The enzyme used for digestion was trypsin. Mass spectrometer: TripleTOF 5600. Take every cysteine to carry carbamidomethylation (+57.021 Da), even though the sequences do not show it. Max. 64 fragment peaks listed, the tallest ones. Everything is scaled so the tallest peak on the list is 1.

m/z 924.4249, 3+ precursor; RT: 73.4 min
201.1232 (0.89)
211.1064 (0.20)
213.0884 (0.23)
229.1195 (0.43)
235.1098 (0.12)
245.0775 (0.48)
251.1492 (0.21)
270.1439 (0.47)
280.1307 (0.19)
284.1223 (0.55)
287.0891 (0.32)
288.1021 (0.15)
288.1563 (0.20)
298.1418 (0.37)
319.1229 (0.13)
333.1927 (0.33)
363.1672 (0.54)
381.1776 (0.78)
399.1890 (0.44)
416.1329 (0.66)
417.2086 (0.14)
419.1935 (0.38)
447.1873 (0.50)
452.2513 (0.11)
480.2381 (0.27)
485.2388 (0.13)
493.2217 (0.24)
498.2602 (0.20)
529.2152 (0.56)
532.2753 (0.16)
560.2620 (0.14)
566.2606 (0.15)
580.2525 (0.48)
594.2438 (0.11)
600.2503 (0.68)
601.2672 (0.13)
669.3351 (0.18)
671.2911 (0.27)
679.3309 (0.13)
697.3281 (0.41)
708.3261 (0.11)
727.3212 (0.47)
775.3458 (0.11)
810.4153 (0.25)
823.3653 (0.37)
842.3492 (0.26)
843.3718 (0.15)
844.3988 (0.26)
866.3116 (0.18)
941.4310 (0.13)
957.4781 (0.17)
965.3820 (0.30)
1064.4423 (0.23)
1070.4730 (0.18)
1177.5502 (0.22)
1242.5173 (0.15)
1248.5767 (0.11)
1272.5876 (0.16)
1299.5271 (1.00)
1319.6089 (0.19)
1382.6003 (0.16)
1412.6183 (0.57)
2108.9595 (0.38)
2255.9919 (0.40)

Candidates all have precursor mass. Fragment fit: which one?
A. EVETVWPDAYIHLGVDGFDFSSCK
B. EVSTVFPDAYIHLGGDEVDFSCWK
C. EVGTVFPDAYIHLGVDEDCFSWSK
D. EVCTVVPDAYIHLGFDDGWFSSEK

B, sequence EVSTVFPDAYIHLGGDEVDFSCWK. Matched b and y ions: 1 for A, 14 for B, 1 for C and 2 for D.

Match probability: 0.99
Peak identities:
* 1299.5271 = y11
* 201.1232 = a2
* 1412.6183 = y12
* 284.1223 = internal PDA
* 447.1873 = internal PDAY
* 580.2525 = y4
* 727.3212 = y5
* 399.1890 = b4-H2O
* 229.1195 = b2
* 697.3281 = internal PDAYIH
* 2255.9919 = y19
* 2108.9595 = y18
* 823.3653 = y14-NH3^2
* 298.1418 = b3-H2O
* 333.1927 = y2
* 842.3492 = y6
* 493.2217 = y3
* 498.2602 = b5-H2O
* 211.1064 = b2-H2O
* 288.1563 = a3
* 1070.4730 = y8
* 1242.5173 = y10
* 941.4310 = y7
* 775.3458 = y13^2